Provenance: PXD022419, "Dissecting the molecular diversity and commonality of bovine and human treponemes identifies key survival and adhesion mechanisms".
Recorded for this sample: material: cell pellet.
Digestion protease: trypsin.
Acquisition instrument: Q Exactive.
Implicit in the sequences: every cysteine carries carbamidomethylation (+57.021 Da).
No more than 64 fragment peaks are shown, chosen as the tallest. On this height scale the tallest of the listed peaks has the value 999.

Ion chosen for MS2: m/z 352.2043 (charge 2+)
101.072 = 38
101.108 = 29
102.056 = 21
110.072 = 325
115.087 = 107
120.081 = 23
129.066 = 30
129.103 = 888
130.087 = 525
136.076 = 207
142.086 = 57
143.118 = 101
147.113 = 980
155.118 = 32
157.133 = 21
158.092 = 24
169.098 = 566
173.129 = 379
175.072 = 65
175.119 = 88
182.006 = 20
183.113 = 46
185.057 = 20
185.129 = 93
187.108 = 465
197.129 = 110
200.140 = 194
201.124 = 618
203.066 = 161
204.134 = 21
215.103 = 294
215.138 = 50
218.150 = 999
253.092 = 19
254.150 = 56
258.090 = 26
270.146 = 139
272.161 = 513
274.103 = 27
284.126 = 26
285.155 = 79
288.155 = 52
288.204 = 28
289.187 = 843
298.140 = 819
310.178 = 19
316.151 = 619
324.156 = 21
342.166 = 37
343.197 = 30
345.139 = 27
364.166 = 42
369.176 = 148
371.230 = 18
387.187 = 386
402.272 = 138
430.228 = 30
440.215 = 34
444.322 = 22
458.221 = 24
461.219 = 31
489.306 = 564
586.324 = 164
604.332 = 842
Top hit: VDSLAAK
Probability: 99%
Theoretical neutral mass: 702.3912 Da; Precursor mass error: +4.0 ppm; Residues the ladder does not order: none
Assignments:
y2 218.150
y1 147.113
y1-H2O 129.103
y3 289.187
y6 604.332
internal DSL-H2O 298.140
internal DSL 316.151
y2-NH3 201.124
y5 489.306
y1-NH3 130.087
y3-NH3 272.161
a2 187.108
internal DSLA 387.187
b2 215.103
y2-H2O 200.140
y6-H2O 586.324
internal DS 203.066
y4 402.272
internal LA 185.129
internal DS-CO 175.072
precursor-H2O(2+) 343.197
Imm-K 101.108
b3-H2O 284.126
internal LA-CO 157.133
internal DS-H2O 185.057